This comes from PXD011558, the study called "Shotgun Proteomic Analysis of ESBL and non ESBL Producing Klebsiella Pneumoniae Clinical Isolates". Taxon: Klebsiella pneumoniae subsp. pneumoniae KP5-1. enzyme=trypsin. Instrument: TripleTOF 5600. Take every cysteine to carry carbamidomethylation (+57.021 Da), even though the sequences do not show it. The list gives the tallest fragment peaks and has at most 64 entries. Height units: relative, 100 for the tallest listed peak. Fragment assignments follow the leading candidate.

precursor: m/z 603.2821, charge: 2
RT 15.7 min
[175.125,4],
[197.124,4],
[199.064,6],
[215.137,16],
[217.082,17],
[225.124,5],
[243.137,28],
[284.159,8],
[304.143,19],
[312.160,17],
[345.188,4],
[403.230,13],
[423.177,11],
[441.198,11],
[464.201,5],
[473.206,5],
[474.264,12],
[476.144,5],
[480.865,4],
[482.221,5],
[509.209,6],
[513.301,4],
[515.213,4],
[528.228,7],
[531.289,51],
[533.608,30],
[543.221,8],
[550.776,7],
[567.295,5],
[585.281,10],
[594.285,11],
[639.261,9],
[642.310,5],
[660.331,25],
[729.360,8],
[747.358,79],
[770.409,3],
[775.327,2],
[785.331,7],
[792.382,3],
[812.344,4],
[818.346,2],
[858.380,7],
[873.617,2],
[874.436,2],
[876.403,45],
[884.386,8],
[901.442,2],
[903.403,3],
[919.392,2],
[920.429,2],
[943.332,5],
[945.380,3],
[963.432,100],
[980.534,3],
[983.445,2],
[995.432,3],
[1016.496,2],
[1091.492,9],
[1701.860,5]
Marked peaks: y3 +VER at 403.230, y4 +A at 474.264, y5 +G at 531.289, y6 +E at 660.331, y7 +S at 747.358, y8 +E at 876.403, y9 +S at 963.432, y9²⁺ at 482.221, b2 +EL at 243.137, y6-H2O at 642.310, y7-H2O at 729.360, y8-H2O at 858.380, b2-H2O at 225.124, b3-H2O at 312.160, b4-H2O at 441.198, b5-H2O at 528.228, b8-H2O at 785.331, b9-H2O at 884.386, a2 at 215.137, p-H2O²⁺ at 594.285, internal-SE at 217.082
Top candidate: ELSESEGAVER
P(correct): 0.99
Monoisotopic mass: 1204.5572 Da
Mass error: -6.2 ppm
Matched intensity: 69%
Backbone bonds with an ion: 7 of 10
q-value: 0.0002
Neutral mass: 1204.550 Da
Order not fixed by the main ion series: E1-L2, V9-R11